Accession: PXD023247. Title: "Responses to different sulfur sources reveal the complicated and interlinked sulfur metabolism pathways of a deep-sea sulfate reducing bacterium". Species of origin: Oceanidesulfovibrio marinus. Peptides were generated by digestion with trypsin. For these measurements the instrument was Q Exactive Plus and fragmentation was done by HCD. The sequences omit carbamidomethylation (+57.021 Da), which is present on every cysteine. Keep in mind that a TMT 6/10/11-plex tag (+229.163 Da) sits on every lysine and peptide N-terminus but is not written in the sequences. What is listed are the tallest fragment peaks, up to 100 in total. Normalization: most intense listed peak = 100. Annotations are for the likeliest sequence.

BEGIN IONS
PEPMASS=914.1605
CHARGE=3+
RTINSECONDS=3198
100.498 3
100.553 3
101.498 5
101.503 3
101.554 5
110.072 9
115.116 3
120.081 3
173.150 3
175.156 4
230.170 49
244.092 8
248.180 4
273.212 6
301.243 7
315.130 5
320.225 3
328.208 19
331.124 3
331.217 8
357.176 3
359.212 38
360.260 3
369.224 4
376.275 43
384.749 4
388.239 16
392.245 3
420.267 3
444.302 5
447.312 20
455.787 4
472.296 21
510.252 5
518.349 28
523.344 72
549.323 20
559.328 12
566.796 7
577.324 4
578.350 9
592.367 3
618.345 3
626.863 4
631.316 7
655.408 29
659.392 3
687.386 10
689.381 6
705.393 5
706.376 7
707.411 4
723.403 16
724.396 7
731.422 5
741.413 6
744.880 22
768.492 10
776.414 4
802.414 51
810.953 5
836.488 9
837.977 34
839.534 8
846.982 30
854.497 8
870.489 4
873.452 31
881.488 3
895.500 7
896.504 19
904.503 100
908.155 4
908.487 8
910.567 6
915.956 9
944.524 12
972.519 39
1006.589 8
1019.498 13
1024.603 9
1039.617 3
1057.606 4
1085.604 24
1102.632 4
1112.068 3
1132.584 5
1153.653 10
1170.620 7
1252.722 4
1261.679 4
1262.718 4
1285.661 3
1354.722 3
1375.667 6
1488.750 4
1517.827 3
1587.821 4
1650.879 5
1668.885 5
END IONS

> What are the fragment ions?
[(376.275, "y1 +K"), (447.312, "y2 +A"), (518.349, "y3 +A"), (655.408, "y4 +H"), (328.208, "y4^2"), (768.492, "y5 +L"), (384.749, "y5^2"), (839.534, "y6 +A"), (420.267, "y6^2"), (910.567, "y7 +A"), (455.787, "y7^2"), (1039.617, "y8 +E"), (1153.653, "y9 +N"), (577.324, "y9^2"), (1252.722, "y10 +V"), (626.863, "y10^2"), (388.239, "b2 +GT"), (689.381, "b5 +PGF"), (776.414, "b6 +S"), (1019.498, "b9 +GAD"), (1132.584, "b10 +L"), (1375.667, "b12 +EN"), (1488.750, "b13 +L"), (1587.821, "b14 +V"), (1112.068, "b20^2"), (618.345, "y10-NH3^2"), (731.422, "y12-H2O^2"), (908.155, "p-H2O^3"), (908.487, "p-NH3^3"), (244.092, "internal GAD"), (315.130, "internal NEA"), (331.124, "internal SGAD"), (357.176, "internal LEN"), (110.072, "imm(H)"), (120.081, "imm(F)"), (230.170, "cleaved tag")]

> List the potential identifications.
{"GTPGFSGADLENLVNEAALHAAK": 0.99}

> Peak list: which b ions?
b2, b5, b6, b9, b10, b12, b13, b14 and b20.